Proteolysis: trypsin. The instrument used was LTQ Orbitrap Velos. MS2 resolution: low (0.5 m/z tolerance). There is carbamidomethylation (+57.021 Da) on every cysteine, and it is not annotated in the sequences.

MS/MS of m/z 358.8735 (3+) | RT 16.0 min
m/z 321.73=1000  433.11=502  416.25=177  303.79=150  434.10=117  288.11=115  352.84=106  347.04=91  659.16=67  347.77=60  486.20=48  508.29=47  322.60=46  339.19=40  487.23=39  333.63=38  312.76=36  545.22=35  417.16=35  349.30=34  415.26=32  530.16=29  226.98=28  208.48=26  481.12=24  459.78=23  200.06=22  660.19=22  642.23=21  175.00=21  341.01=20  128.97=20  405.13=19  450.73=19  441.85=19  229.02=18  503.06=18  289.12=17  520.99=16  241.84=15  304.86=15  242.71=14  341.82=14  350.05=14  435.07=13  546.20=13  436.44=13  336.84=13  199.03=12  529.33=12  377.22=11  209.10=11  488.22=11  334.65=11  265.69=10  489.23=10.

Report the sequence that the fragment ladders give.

The 3+ precursor at m/z 358.8735 corresponds to a neutral mass of 1073.599 Da.

y fragments, read from the C-terminus, starting with one water and one proton (19.018):
y1 175.00: +155.98 = R
y2 288.11: +113.11 = L/I
y3 416.25: +128.14 = K/Q
y4 545.22: +128.97 = E
Interval from the last y ion to the full peptide (MH+): 529.39 = a stretch that the mass alone does not identify

The b-ion series, read from the N-terminus, with a start of 1.007 (one proton):
b ion 433.11: +432.10 = a stretch that the mass alone does not identify
b ion 530.16: +97.05 = P
b ion 659.16: +129.00 = E
Taking water and the last b ion from MH+ leaves 397.44 = a stretch that the mass alone does not identify

Sequence with mass gaps: (432.10 Da)PE(K/Q)LR. Leu and Ile weigh the same, so both are written L.

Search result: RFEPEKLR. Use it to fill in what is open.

Gap 432.10 -> RFE (432.212)
Total: 1073.598 Da calculated, 1073.599 Da from the precursor.

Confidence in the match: confident, 99%
Identified fragments: [(175.00, "y(1)+"), (288.11, "y(2)+"), (416.25, "y(3)+"), (545.22, "y(4)+"), (321.73, "y(5)++"), (459.78, "y(7)++"), (433.11, "b(3)+"), (530.16, "b(4)+"), (659.16, "b(5)+"), (352.84, "precursor-H2O+++"), (417.16, "y(3)+ M+1"), (434.10, "b(3)+ M+1"), (546.20, "y(4)+ M+1"), (660.19, "b(5)+ M+1")]